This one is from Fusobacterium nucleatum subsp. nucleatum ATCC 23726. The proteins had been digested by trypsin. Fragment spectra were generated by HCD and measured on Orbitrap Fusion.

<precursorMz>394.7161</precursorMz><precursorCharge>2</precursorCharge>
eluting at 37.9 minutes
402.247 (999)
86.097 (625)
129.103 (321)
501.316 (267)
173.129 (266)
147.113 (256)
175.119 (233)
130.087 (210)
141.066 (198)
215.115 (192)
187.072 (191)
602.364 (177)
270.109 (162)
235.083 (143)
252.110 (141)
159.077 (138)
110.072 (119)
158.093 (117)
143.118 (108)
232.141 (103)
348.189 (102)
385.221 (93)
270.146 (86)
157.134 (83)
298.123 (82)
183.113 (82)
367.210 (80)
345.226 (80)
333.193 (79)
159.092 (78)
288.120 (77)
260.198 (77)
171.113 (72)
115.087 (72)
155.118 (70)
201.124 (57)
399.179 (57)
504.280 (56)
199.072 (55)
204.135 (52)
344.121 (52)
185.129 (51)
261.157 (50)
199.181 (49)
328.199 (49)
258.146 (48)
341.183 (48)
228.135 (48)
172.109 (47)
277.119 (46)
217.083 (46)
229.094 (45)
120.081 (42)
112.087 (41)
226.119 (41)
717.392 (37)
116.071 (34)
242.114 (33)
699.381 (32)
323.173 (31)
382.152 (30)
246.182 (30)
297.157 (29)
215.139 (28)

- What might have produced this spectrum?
  ADTVGLGR
Probability: 0.99

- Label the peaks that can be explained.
  y4 = 402.247 | L/I immonium = 86.097 | y5 = 501.316 | int(TV-CO) = 173.129 | y1 = 175.119 | y2-NH3 = 215.115 | b2 = 187.072 | y6 = 602.364 | b3-H2O = 270.109 | a2 = 159.077 | y1-NH3 = 158.093 | int(GL-CO) = 143.118 | y2 = 232.141 | y4-NH3 = 385.221 | int(TV-H2O) = 183.113 | y3 = 345.226 | b3 = 288.120 | int(GL) = 171.113 | int(TV) = 201.124 | int(DT-H2O) = 199.072 | y3-NH3 = 328.199 | int(TVG) = 258.146 | int(GLG) = 228.135 | int(DT) = 217.083 | R-NH3 immonium = 112.087 | y7 = 717.392 | y7-H2O = 699.381

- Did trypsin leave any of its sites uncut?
  No.